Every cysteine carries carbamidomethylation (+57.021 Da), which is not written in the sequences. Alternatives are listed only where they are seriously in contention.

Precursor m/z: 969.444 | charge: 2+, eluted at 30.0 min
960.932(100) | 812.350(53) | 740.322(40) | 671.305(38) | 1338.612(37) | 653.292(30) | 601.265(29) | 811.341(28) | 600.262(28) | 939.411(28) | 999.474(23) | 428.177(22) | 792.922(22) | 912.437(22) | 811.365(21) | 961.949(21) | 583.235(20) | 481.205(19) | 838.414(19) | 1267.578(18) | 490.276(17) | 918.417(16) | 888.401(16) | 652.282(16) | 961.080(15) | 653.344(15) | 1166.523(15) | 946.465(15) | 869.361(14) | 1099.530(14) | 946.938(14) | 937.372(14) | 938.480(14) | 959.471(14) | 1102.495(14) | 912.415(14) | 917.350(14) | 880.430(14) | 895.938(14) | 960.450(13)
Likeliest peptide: NPESATATNLQACNQYR [0.99]
Modifications: only the fixed ones; Bond coverage: 8 of 16; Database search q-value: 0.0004; Neutral mass: 1936.873 Da; Residues whose order the peaks leave open: P2-S4, A5-T6, N9-L10, C13-R17
Identified fragments:
960.932(100) precursor-NH3^2 | 812.350(53) ? | 740.322(40) y5 | 671.305(38) b7 | 1338.612(37) y11 | 653.292(30) b7-H2O | 601.265(29) ? | 811.341(28) y6 | 600.262(28) b6 | 939.411(28) y7 | 999.474(23) b10 | 428.177(22) b4 | 792.922(22) ? | 912.437(22) ? | 811.365(21) ? | 961.949(21) ? | 583.235(20) b6-NH3 | 481.205(19) b5-H2O | 838.414(19) ? | 1267.578(18) y10 | 490.276(17) ? | 918.417(16) ? | 888.401(16) ? | 652.282(16) ? | 961.080(15) ? | 653.344(15) ? | 1166.523(15) y9 | 946.465(15) ? | 869.361(14) b9-NH3 | 1099.530(14) ? | 946.938(14) ? | 937.372(14) ? | 938.480(14) ? | 959.471(14) ? | 1102.495(14) ? | 912.415(14) y16^2 | 917.350(14) ? | 880.430(14) ? | 895.938(14) ? | 960.450(13) precursor-H2O^2

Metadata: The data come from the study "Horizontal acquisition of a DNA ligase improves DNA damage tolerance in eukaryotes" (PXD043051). Species: Adineta vaga. Recorded for this sample: material: whole animal soluble protein extract. The enzyme used for digestion was trypsin. The data come from timsTOF Pro.